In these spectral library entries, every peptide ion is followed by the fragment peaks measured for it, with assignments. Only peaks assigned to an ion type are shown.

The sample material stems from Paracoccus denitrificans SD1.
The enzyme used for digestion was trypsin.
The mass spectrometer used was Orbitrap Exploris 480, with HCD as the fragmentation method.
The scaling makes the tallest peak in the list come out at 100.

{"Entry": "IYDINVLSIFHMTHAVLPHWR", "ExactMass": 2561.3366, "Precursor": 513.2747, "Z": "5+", "x": [186.124, 201.123, 214.119, 228.134, 229.119, 249.159, 249.632, 279.097, 285.134, 298.158, 327.204, 343.162, 354.698, 361.199, 392.182, 442.232, 462.241, 462.575, 498.254, 505.266, 506.225, 508.283, 511.265, 511.600, 558.818, 577.970, 595.309, 619.314, 624.331, 692.857, 708.396, 718.375, 766.390, 807.460, 822.938, 866.444, 878.505, 1015.566, 1116.605], "int": [19, 55, 7, 7, 5, 23, 6, 8, 6, 22, 18, 13, 4, 5, 20, 6, 4, 5, 4, 4, 6, 6, 7, 7, 4, 19, 100, 23, 8, 16, 35, 17, 30, 22, 5, 29, 22, 6, 7], "label": ["NV-CO internal", "LS internal", "NV internal", "IN internal", "DI internal", "a2", "y3^2", "YD internal", "FH internal", "y4^2", "INV internal", "DIN internal", "y5^2", "y2", "b3", "DINV internal", "y11^3", "y11^3 13C", "y3", "b4", "YDIN internal", "y8^2", "y12^3", "y12^3 13C", "y9^2", "y14^3", "y4", "b5", "y10^2", "y11^2", "y5", "b6", "y12^2", "y6", "y13^2", "y14^2", "y7", "y8", "y9"]}
How sure: confident

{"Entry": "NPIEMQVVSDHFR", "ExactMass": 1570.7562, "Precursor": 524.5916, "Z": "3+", "x": [110.072, 120.081, 175.119, 183.149, 184.108, 195.076, 200.139, 211.144, 212.103, 215.139, 228.135, 230.127, 243.134, 260.106, 308.160, 322.186, 325.187, 331.156, 340.187, 371.138, 380.690, 389.149, 430.227, 442.216, 454.230, 459.246, 485.249, 485.742, 486.578, 494.255, 559.774, 568.240, 574.273, 585.272, 599.286, 615.290, 624.296, 644.280, 661.305, 698.357, 713.329, 760.373, 859.442, 987.497, 1118.539], "int": [13, 8, 17, 19, 9, 7, 7, 9, 8, 6, 5, 9, 11, 12, 13, 12, 11, 17, 7, 17, 16, 10, 8, 6, 11, 39, 17, 31, 10, 7, 11, 5, 13, 10, 8, 17, 8, 5, 100, 5, 10, 70, 28, 8, 5], "label": ["Imm-H", "Imm-F", "y1", "PI-CO internal", "a2", "b2-NH3", "QV-CO internal", "PI internal", "b2", "IE-CO internal", "QV internal", "y3^2", "IE internal", "MQ internal", "b3-NH3", "y2", "b3", "y5^2", "PIE internal", "EMQ-H2O internal", "y6^2", "EMQ internal", "y7^2", "y3-NH3", "b4", "y3", "y8-H2O^2", "y8-NH3^2", "y12^3", "y8^2", "y9^2", "b5-NH3", "y4", "b5", "PIEMQ internal", "y10-H2O^2", "y10^2", "y5-NH3", "y5", "PIEMQV internal", "b6", "y6", "y7", "y8", "y9"]}
How sure: confident